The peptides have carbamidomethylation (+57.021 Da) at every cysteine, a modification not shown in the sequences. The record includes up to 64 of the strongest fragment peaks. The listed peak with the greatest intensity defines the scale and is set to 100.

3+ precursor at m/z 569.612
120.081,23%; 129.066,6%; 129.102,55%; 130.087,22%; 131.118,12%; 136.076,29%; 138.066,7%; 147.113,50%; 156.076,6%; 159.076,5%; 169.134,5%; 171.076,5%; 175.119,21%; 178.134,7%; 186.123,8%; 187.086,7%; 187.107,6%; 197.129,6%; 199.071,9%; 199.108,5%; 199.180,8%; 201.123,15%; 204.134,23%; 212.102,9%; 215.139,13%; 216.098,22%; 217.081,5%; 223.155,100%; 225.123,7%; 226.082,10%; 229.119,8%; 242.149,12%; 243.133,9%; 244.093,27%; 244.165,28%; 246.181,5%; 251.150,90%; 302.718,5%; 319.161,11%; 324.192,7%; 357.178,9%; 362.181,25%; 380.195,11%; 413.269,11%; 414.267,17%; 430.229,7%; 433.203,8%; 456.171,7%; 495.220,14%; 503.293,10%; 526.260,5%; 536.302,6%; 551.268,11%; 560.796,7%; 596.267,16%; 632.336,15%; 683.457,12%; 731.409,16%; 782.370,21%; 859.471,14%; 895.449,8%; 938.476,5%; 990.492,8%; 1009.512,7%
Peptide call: IQEAM(+15.99)QMQVEAERK, medium / IQEAMQM(+15.99)QVEAERK, very low
The site of the modification is ambiguous.
Ions assigned for the first candidate: 129.102 y1-H2O | 130.087 y1-NH3 | 147.113 y1 | 225.123 b2-NH3 | 242.149 b2 | 430.229 y7++ | 503.293 y4 | 551.268 y9-NH3++ | 632.336 y5 | 731.409 y6 | 859.471 y7 | 990.492 y8

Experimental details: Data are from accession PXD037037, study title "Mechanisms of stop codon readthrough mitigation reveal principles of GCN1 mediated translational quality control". The study's record names Caenorhabditis elegans and Homo sapiens. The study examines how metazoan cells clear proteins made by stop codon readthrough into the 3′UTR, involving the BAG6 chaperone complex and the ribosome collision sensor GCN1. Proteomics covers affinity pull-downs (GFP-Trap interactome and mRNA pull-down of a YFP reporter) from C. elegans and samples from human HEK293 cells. The digest was prepared with trypsin. Measured on Q Exactive HF (HCD).